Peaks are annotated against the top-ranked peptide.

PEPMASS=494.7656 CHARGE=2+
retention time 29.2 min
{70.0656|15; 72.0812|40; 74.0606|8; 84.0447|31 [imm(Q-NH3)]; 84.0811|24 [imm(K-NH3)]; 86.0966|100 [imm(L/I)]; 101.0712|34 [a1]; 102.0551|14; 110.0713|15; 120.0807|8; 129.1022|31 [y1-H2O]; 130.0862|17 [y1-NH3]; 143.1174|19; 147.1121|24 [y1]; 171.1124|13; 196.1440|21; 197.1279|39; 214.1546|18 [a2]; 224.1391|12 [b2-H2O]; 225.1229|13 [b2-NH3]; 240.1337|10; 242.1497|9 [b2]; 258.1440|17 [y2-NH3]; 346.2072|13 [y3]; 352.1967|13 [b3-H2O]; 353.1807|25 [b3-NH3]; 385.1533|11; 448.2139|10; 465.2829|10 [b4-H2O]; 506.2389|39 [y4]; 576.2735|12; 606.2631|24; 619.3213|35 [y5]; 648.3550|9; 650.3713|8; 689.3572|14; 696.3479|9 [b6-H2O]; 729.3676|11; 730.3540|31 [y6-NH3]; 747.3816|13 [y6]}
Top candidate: QLQLC[+57.0215]AQK (0.99)
Modifications: carbamidomethylation on C5 | Calculated mass: 987.5172 Da | Mass error: -0.5 ppm | From protein: Putative alpha-actinin (G4VBW4) | Position in protein: 566-573 | Taxon: Schistosoma mansoni | Observed mass: 987.517 Da | Residues whose order the peaks leave open: Q1-L2, A6-Q7

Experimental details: Sampled organism(s): Schistosoma mansoni. Conditions of this sample: material: esophageal fragment of adult worm; time: adult, 45 days after mouse infection. The digest was prepared with trypsin. For these measurements the instrument was Q Exactive HF.